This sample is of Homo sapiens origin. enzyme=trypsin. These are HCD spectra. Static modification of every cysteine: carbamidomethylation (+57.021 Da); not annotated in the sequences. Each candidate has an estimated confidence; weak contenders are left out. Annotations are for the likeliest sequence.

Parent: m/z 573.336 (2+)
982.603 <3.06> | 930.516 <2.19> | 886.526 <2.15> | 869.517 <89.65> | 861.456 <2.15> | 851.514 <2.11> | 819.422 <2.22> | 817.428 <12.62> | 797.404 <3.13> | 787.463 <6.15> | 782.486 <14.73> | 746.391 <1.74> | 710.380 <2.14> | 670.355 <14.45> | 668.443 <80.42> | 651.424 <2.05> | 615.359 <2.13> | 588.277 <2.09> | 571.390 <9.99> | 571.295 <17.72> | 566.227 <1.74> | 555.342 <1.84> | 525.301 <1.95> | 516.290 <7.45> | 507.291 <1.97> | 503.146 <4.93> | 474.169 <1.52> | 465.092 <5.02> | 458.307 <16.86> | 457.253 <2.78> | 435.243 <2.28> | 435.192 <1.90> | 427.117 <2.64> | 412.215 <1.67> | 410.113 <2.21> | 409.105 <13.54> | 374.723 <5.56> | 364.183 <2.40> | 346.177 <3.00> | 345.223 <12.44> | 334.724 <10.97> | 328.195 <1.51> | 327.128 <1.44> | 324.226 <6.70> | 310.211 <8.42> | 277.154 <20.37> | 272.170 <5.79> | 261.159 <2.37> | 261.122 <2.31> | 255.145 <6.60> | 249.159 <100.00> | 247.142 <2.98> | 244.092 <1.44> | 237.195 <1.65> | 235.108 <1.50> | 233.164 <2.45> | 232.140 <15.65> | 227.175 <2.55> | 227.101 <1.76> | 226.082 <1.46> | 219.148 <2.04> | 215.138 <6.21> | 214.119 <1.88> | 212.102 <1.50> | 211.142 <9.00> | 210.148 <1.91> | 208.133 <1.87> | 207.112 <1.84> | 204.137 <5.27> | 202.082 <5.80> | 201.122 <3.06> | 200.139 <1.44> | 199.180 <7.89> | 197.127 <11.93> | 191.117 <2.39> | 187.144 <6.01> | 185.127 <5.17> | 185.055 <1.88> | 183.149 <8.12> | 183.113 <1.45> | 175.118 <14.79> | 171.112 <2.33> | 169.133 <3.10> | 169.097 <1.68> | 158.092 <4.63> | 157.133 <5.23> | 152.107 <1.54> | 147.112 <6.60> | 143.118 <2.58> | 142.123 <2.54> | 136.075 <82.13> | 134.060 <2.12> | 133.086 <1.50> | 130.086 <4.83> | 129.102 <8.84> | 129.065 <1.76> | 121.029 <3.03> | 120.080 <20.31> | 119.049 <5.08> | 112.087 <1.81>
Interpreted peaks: y1 +R = 175.12 | y2 +G = 232.14 | y3 +I = 345.22 | y4 +L = 458.31 | y5 +L = 571.39 | y6 +P = 668.44 | y6 2+ = 334.72 | y7 +N = 782.49 | y8 +S = 869.52 | y9 +I = 982.60 | b2 +YI = 277.15 | b3 +S = 364.18 | y1-NH3 = 158.09 | y3-NH3 = 328.20 | y8-H2O = 851.51 | b3-H2O = 346.18 | b6-H2O = 670.36 | a2 = 249.16 | int IG-CO = 143.12 | int IG = 171.11 | int IS-H2O = 183.11 | int PL-CO = 183.15 | int LL-CO = 199.18 | int IS = 201.12 | int SN = 202.08 | int PL = 211.14 | int NP = 212.10 | int LL = 227.18 | int PLL = 324.23 | int ISNP = 412.22 | imm R-NH3 = 112.09 | imm Y = 136.08
Match: YISNPLLIGR (confidence 99%)
Theoretical neutral mass: 1144.6604 Da | Bond coverage: 9 of 9 | Protein match: Probable tubulin polyglutamylase TTLL2 (TTLL2, Q9BWV7) | Residues: 242-251 | Protein's organism: Homo sapiens | Order taken from the database: none